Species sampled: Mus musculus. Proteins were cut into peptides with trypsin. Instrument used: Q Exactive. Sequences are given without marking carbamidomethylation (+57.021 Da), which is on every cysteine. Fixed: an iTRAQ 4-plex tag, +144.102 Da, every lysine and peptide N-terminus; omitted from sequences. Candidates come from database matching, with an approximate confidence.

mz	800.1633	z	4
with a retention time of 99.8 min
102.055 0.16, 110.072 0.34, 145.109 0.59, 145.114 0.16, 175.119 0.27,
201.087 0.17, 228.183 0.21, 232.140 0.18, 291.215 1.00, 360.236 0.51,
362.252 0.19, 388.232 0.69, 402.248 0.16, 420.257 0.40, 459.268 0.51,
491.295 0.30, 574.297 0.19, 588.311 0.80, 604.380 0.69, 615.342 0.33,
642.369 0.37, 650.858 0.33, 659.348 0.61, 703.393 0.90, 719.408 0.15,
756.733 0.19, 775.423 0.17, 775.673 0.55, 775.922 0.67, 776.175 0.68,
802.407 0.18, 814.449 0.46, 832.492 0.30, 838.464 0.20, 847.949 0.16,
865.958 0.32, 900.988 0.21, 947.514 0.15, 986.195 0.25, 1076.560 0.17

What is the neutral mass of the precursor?
Evaluating 4 × (m/z − 1.00728) gives 3196.624 Da.

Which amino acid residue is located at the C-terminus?
Lysine, i.e. K.

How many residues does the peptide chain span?
Residues: 26.

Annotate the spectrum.
291.22 is y1, 703.39 is y10²⁺, 588.31 is b5, 388.23 is b3, 604.38 is y4, 776.18 is p-H3PO4⁴⁺ iso2, 775.92 is p-H3PO4⁴⁺ iso1, 659.35 is b6, 145.11 is whole tag, 775.67 is p-H3PO4⁴⁺, 360.24 is a3, 459.27 is b4, 420.26 is y2, 642.37 is int PGGSKA, 650.86 is b12²⁺, 615.34 is b11²⁺, 491.30 is y3, 832.49 is y6, 574.30 is int DGKE, 232.14 is b1, 201.09 is int AE, 1076.56 is y8, 847.95 is b16-H3PO4²⁺, 102.06 is E immonium, 402.25 is y2-H2O, 719.41 is y5, 947.51 is y7

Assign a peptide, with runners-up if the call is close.
SGVAEAPGGSKAPS[Phospho]IDGKEDLDLAEK (prob. 0.98)

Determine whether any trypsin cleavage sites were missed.
2 missed, following K11 and K18.

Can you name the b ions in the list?
b1, b3, b4, b5, b6, b11 and b12.